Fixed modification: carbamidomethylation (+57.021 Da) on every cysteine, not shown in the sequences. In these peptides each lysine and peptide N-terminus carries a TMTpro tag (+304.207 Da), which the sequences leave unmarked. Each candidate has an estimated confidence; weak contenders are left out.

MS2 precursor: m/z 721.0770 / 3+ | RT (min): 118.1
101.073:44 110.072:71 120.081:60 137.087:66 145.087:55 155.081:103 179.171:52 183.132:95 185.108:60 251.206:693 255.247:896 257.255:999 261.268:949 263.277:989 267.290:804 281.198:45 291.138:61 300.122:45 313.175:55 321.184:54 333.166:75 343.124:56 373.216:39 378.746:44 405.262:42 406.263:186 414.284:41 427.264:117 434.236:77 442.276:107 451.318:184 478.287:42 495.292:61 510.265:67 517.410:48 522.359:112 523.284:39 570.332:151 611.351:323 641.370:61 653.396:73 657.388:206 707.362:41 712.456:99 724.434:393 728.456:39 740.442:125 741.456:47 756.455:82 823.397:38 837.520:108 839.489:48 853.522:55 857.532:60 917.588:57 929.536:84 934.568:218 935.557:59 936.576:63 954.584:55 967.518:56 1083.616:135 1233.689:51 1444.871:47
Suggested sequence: TPPGVTAPSDPLLCK (99%)
Mods: only the fixed ones | Chemical formula: C84[13C]14H163N19[15N]4O28S | Theoretical neutral mass: 2160.2110 Da | Precursor mass error: -0.8 ppm | Bond coverage: 9 of 14 | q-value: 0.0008 | Measured neutral mass: 2160.209 Da | Order not shown by the fragments: P2-G4, T6-A7, P8-D10
Fragment ions: 724.43: y3, 611.35: y2, 934.57: y5, 657.39: b4, 406.26: b1, 451.32: y1, 837.52: y4, 756.46: b5, 1233.69: y8, 839.49: b6-H2O

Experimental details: The sample analysed here came from Cricetulus griseus. The sample: run type: fraction series; strain: CHO-K1 GS; material: cells; extract: tryptic peptides, high pH reversed-phase fraction; fraction: fraction 3. The digest was prepared with trypsin. Instrument of acquisition: timsTOF Pro.